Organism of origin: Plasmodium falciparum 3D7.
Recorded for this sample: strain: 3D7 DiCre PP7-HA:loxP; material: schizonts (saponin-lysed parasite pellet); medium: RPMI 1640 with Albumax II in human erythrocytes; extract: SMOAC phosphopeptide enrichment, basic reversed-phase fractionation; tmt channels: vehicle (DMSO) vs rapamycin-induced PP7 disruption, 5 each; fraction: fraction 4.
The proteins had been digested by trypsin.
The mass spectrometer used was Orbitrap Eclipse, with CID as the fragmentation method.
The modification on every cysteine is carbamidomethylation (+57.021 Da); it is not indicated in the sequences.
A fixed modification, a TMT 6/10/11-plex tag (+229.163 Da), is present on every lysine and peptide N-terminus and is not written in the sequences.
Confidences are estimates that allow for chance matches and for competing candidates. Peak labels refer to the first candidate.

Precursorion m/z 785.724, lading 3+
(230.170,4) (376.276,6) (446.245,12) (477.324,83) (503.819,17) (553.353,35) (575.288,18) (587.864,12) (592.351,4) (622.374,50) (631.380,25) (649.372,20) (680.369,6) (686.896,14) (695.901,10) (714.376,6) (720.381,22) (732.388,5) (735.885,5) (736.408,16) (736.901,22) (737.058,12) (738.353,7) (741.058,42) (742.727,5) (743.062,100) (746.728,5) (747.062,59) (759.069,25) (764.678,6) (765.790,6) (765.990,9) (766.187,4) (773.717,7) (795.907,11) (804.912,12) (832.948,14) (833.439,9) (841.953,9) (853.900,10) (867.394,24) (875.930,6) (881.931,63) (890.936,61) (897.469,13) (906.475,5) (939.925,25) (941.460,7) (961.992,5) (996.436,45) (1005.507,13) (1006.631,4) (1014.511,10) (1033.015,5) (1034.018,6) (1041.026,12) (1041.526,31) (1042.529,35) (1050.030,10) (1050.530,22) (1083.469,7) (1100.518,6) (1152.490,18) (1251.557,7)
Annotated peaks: 376.28 (y1 +K) | 477.32 (y2 +T) | 592.35 (y3 +D) | 649.37 (y4 +G) | 1006.63 (y5 +K) | 503.82 (y5(2+)) | 553.35 (y6(2+) +V) | 680.37 (y8(2+) +SS[Phospho]) | 890.94 (y11(2+) +YEE) | 446.25 (b2 +SE) | 575.29 (b3 +E) | 738.35 (b4 +Y) | 867.39 (b5 +E) | 996.44 (b6 +E) | 1083.47 (b7 +S) | 853.90 (b10(2+) +S[Phospho]VK) | 939.93 (b12(2+) +GD) | 587.86 (y7-H3PO4(2+)) | 631.38 (y8-H3PO4(2+)) | 695.90 (y9-H3PO4(2+)) | 735.89 (y9-H2O(2+)) | 841.95 (y11-H3PO4(2+)) | 881.93 (y11-H2O(2+)) | 906.48 (y12-H3PO4(2+)) | 1152.49 (b8-H3PO4) | 1251.56 (b9-H3PO4) | 804.91 (b10-H3PO4(2+)) | 941.46 (b13-H3PO4(2+)) | 230.17 (tag ion)
Peptide: SEEYEESS[Phospho]VKGDTK
Est. probability: 0.98
PTMs: phosphorylation on S8; Matched intensity: 47%; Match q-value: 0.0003; Protein: RING-type domain-containing protein (PF3D7_0103300, B9ZSI0); Protein positions: 465-478; Protein's organism: Plasmodium falciparum; Neutral mass: 2354.150 Da; Order not fixed by the main ion series: S1-E2